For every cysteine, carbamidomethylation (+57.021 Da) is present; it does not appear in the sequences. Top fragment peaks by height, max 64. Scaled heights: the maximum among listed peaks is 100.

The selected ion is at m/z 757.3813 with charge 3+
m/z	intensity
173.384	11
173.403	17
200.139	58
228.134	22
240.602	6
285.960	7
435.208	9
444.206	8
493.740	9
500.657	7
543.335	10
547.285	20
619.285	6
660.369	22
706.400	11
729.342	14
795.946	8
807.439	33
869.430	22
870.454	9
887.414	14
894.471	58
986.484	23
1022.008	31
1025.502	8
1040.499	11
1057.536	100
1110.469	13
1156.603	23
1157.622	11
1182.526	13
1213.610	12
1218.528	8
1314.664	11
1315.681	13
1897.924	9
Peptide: NLPDTTASGVSAVYSFLNSQAK [good]
Mass error: -0.3 ppm
Cleavages seen: 8 of 21
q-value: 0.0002
Source protein: Bacterial extracellular solute-binding protein (FEAC_09250, A0A0D8FVB3)
Fragment matches:
ion	m/z
a2	200.139
b2	228.134
y5	547.285
y6	660.369
y7	807.439
y8	894.471
y20++	1022.008
b11-H2O	1025.502
y9-NH3	1040.499
y9	1057.536
y10	1156.603
b13	1213.610
y12	1314.664

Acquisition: The sample originates from Ferrimicrobium acidiphilum DSM 19497. Recorded for this sample: run type: fraction series; strain: DSM 19497; material: cells; fraction: basic reverse phase fraction 04. Proteolysis was carried out with trypsin. These are HCD spectra acquired on Orbitrap Fusion.